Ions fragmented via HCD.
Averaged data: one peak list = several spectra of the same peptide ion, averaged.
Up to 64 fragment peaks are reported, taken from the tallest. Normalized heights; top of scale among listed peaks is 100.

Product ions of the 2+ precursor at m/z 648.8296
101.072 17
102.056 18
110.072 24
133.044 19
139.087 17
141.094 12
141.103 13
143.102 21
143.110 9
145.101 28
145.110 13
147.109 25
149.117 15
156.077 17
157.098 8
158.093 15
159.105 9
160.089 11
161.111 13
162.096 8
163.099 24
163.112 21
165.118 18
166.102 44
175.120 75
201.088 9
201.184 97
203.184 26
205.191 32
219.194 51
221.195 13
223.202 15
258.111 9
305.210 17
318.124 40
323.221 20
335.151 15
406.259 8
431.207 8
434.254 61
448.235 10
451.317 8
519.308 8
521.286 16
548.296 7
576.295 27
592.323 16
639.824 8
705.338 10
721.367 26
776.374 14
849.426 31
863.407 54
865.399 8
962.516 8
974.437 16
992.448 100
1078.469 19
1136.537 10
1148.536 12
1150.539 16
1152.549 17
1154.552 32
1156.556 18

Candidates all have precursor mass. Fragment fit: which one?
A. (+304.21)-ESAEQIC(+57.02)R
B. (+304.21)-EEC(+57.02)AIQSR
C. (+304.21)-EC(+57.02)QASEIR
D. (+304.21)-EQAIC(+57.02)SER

Choose A, (+304.21)-ESAEQIC(+57.02)R. Ion types: b and y; matched: 13 for A, 3 for B, 3 for C and 3 for D.

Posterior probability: 99%
Peaks accounted for: 101.072 = imm Q, 102.056 = imm E, 133.044 = imm C(cam), 158.093 = y1-NH3, 175.120 = y1, 305.210 = whole tag, 318.124 = y2-NH3, 335.151 = y2, 406.259 = a1, 431.207 = y3-NH3, 434.254 = b1, 448.235 = y3, 521.286 = b2, 576.295 = y4, 592.323 = b3, 639.824 = prec-H2O++, 705.338 = y5, 721.367 = b4, 776.374 = y6, 849.426 = b5, 863.407 = y7, 962.516 = b6